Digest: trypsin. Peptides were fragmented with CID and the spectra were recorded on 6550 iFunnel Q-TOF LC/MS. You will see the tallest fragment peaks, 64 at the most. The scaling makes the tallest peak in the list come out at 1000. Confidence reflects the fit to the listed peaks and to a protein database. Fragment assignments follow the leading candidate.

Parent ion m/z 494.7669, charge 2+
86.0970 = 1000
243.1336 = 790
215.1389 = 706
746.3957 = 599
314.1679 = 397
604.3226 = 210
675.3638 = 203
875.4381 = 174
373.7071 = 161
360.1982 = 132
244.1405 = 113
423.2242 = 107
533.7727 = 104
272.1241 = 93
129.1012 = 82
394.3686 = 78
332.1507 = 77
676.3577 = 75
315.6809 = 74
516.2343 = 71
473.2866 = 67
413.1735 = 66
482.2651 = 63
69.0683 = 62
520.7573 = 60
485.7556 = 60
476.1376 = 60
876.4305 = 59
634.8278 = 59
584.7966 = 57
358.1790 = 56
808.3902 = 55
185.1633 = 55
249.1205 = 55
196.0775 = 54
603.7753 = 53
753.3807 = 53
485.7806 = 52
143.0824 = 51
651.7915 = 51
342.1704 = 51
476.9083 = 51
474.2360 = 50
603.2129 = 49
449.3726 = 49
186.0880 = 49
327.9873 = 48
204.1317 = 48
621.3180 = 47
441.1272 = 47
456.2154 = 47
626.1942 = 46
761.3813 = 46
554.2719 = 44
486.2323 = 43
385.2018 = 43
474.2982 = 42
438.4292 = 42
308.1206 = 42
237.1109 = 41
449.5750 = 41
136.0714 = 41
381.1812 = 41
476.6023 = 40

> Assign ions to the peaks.
86.0970 → imm L/I
143.0824 → int(AA)
186.0880 → int(NA)
215.1389 → a2
243.1336 → b2
272.1241 → int(EAA)
314.1679 → b3
360.1982 → y3
373.7071 → y7 2+
385.2018 → b4
473.2866 → y4
485.7556 → precursor-H2O 2+
604.3226 → y5
675.3638 → y6
746.3957 → y7
875.4381 → y8

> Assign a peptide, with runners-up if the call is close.
IEAAMINAR
Reliability: confident

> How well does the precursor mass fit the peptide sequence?
The calculated m/z equals 494.7659; accordingly, the error equals +2.1 ppm.

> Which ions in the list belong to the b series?
b2, b3 and b4.